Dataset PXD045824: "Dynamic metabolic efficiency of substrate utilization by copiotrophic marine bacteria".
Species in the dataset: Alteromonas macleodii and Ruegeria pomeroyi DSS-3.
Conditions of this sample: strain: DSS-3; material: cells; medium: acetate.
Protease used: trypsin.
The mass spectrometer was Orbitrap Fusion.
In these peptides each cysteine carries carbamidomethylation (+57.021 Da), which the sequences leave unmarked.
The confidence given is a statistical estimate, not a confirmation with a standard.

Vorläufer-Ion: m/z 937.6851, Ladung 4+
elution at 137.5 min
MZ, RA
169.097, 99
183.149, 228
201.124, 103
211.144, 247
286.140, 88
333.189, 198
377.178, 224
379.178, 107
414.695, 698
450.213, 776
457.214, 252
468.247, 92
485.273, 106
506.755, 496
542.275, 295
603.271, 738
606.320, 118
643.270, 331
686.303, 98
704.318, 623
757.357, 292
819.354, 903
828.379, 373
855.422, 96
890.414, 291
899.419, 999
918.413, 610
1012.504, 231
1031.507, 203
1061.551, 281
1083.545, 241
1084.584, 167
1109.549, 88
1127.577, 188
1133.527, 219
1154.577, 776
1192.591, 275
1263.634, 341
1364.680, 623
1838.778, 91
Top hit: REEAEAAAALAAPIMDADIVDDDFDTLVDTPESRD (confidence 90%)
Mods: none
Elemental formula: C157H247N41O63S
Precursor error: +0.2 ppm
Cleavages seen: 14 of 34
From protein: DNA-directed RNA polymerase subunit beta' (rpoC, Q5LMQ6)
Location: 1379-1413
Observed mass: 3746.711 Da
Peak annotations:
169.097: internal AP
183.149: internal PI-CO
211.144: internal PI
377.178: y(3)
379.178: b(7) 2+
414.695: b(8) 2+
450.213: b(9) 2+
457.214: internal PIMD
506.755: b(10) 2+
542.275: b(11) 2+
603.271: y(5)
643.270: internal PIMDAD
686.303: b(6)
704.318: y(6)
757.357: b(7)
819.354: y(7)
828.379: b(8)
890.414: b(18)-NH3 2+
899.419: b(9)
918.413: y(8)
1012.504: b(10)
1031.507: y(9)
1083.545: b(11)
1154.577: b(12)
1838.778: y(16)